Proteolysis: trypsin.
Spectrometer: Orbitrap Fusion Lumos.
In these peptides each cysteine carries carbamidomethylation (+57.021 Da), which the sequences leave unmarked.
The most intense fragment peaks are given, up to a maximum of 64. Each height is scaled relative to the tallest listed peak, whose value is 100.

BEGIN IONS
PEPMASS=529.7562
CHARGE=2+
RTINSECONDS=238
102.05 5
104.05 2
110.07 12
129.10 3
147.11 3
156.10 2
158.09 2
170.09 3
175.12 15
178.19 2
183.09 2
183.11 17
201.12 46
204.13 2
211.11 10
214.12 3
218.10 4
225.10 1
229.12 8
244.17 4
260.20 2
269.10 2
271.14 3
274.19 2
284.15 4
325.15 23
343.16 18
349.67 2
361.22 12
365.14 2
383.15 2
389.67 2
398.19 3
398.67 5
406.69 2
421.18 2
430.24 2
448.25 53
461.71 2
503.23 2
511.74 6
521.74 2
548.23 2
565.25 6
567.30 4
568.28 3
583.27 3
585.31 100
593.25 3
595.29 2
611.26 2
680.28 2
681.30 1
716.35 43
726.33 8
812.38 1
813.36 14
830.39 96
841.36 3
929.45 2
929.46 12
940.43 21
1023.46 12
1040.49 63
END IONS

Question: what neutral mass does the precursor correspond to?
Subtract 1.00728 from the m/z and multiply the result by 2: 1057.498 Da.

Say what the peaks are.
| m/z | ion |
|---|---|
| 175.12 | y1+ |
| 274.19 | y2+ |
| 361.22 | y3+ |
| 448.25 | y4+ |
| 585.31 | y5+ |
| 716.35 | y6+ |
| 830.39 | y7+ |
| 929.46 | y8+ |
| 229.12 | b2+ |
| 343.16 | b3+ |
| 611.26 | b5+ |
| 158.09 | y1-NH3+ |
| 430.24 | y4-H2O+ |
| 568.28 | y5-NH3+ |
| 284.15 | y5-H2O++ |
| 349.67 | y6-H2O++ |
| 812.38 | y7-H2O+ |
| 813.36 | y7-NH3+ |
| 406.69 | y7-H2O++ |
| 211.11 | b2-H2O+ |
| 325.15 | b3-H2O+ |
| 593.25 | b5-H2O+ |
| 680.28 | b6-H2O+ |
| 102.05 | a1+ |
| 201.12 | a2+ |
| 583.27 | a5+ |
| 214.12 | int(VN) |
| 225.10 | int(HS) |
| 269.10 | int(MH) |
| 383.15 | int(NMH) |
| 104.05 | immonium M |
| 110.07 | immonium H |

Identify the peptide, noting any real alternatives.
#1 EVNMHSSVR: near certain, 99%

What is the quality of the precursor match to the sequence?
Taking 529.7560 as the calculated m/z, the error equals +0.3 ppm.

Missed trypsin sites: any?
There are none.